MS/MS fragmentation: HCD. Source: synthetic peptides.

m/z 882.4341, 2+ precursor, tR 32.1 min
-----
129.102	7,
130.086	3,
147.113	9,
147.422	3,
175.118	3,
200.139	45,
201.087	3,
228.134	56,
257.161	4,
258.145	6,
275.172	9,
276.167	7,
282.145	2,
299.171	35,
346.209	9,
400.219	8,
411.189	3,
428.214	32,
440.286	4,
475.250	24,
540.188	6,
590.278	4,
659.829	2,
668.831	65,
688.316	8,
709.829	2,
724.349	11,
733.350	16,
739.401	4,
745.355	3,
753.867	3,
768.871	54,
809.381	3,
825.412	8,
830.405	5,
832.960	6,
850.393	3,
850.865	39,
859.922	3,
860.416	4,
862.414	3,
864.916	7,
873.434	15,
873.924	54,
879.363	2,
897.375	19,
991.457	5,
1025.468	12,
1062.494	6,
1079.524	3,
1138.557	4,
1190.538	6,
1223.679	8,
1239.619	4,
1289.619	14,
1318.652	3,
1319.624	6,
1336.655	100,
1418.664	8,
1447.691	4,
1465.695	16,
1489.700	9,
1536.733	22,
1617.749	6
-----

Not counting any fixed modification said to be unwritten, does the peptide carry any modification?
Yes, this peptide has carbamidomethylation on C9.

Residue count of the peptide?
Length: 15 residues.

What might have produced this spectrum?
NIAEPTLKC[Carbamidomethyl]FDEAQK, 0.99

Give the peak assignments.
1336.655 [y11+] | 668.831 [y11++] | 228.134 [b2+] | 873.924 [parent-NH3++] | 768.871 [y13++] | 200.139 [a2+] | 299.171 [b3+] | 428.214 [b4+] | 475.250 [y4+] | 1536.733 [y13+] | 897.375 [y7+] | 1465.695 [y12+] | 733.350 [y12++] | 873.434 [parent-H2O++] | 1289.619 [b11+] | 1025.468 [y8+] | 724.349 [y12-H2O++] | 346.209 [y3+] | 147.113 [y1+] | 275.172 [y2+] | 1489.700 [b13+] | 825.412 [y14++] | 400.219 [a4+] | 1418.664 [b12+] | 129.102 [y1-H2O+] | 1617.749 [b14+] | 1319.624 [y11-NH3+] | 258.145 [y2-NH3+] | 739.401 [b7+] | 1138.557 [y9+] | 440.286 [int(PTLK)] | 257.161 [y2-H2O+] | 1447.691 [y12-H2O+] | 590.278 [y5+] | 201.087 [int(AE)] | 1318.652 [y11-H2O+] | 809.381 [b14++] | 745.355 [b13++] | 130.086 [y1-NH3+] | 411.189 [b4-NH3+] | 659.829 [y11-H2O++] | 282.145 [b3-NH3+] | 879.363 [y7-H2O+] | 709.829 [b12++]